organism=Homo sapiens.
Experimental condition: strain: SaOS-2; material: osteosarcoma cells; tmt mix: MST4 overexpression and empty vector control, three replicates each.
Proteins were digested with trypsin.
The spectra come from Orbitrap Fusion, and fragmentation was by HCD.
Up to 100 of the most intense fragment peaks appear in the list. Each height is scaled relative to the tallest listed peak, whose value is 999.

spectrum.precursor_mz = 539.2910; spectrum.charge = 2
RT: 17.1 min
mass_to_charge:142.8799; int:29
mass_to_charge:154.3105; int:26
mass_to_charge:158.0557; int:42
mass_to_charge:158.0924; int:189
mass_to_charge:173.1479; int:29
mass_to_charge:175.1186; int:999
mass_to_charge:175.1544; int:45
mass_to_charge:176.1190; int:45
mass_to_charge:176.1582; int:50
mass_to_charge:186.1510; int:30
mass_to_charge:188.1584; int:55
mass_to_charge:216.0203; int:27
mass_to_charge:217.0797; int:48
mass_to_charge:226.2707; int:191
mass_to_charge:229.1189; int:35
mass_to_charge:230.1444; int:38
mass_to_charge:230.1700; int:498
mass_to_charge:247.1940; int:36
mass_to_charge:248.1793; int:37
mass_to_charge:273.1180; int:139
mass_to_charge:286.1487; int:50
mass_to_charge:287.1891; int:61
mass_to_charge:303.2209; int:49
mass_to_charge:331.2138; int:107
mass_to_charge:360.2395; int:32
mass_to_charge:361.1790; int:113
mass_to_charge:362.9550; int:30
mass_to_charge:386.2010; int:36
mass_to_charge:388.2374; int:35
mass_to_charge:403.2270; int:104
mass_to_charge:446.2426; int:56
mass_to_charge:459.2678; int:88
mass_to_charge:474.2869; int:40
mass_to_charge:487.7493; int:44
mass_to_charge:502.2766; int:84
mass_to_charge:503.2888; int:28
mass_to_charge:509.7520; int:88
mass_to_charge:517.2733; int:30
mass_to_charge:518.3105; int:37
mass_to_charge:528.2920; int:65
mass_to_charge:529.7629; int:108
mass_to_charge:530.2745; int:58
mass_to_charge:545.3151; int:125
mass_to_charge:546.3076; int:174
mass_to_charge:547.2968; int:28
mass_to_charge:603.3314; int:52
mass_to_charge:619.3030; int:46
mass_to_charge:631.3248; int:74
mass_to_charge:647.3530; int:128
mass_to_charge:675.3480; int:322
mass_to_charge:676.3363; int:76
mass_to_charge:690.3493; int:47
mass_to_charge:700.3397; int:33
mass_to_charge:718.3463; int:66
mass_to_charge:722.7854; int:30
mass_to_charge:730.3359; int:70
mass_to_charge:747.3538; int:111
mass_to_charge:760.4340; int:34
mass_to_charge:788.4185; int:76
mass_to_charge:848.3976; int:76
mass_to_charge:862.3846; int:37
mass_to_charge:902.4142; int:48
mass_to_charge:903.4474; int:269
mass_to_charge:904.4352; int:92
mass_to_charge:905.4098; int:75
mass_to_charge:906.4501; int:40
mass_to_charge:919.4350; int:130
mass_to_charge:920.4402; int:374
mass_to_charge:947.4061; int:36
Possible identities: {"[TMT6plex]-TQSELDR": "90%"}
Mods: a TMT 6/10/11-plex tag on the N-terminus; Formula: C41[13C]4H77N12[15N]O17; Monoisotopic mass: 1076.5665 Da; Bond coverage: 6 of 6; Observed mass: 1076.567 Da
Fragment matches:
y1-NH3	158.0924
y1	175.1186
int(SE)	217.0797
int(LD)	229.1189
cleaved tag	230.1700
y2-NH3	273.1180
a1	303.2209
b1	331.2138
y3-NH3	386.2010
y3	403.2270
b2	459.2678
a3	518.3105
b3-H2O	528.2920
parent-H2O++	530.2745
b3	546.3076
y5	619.3030
a4	647.3530
b4	675.3480
y6-NH3	730.3359
y6	747.3538
a5	760.4340
b5	788.4185
b6	903.4474